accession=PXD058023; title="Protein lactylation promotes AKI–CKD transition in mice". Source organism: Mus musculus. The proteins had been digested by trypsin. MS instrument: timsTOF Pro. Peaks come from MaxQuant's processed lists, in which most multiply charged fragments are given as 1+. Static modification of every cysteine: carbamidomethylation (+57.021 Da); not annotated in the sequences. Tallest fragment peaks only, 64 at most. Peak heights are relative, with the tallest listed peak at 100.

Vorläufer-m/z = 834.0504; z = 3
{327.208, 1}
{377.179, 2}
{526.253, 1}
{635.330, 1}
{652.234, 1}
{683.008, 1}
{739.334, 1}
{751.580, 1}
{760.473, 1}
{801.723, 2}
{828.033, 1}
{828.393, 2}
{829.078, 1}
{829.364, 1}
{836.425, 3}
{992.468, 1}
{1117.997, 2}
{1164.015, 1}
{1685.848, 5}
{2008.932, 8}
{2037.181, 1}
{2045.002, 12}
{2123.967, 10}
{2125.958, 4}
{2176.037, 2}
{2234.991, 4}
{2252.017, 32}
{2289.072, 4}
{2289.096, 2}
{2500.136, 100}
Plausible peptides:
#1 TFQDCYSSK(+72.02)FLSHWDHITR 35%
Labelled peaks:
{327.208, 1} <none>
{377.179, 2} <b3>
{526.253, 1} <y8^2+>
{635.330, 1} <none>
{652.234, 1} <b5>
{683.008, 1} <none>
{739.334, 1} <none>
{751.580, 1} <none>
{760.473, 1} <none>
{801.723, 2} <none>
{828.033, 1} <prec-18^3+>
{828.393, 2} <none>
{829.078, 1} <none>
{829.364, 1} <none>
{836.425, 3} <none>
{992.468, 1} <none>
{1117.997, 2} <y17-17^2+>
{1164.015, 1} <none>
{1685.848, 5} <y13>
{2008.932, 8} <y15>
{2037.181, 1} <none>
{2045.002, 12} <none>
{2123.967, 10} <y16>
{2125.958, 4} <none>
{2176.037, 2} <none>
{2234.991, 4} <y17-17>
{2252.017, 32} <y17>
{2289.072, 4} <none>
{2289.096, 2} <none>
{2500.136, 100} <prec>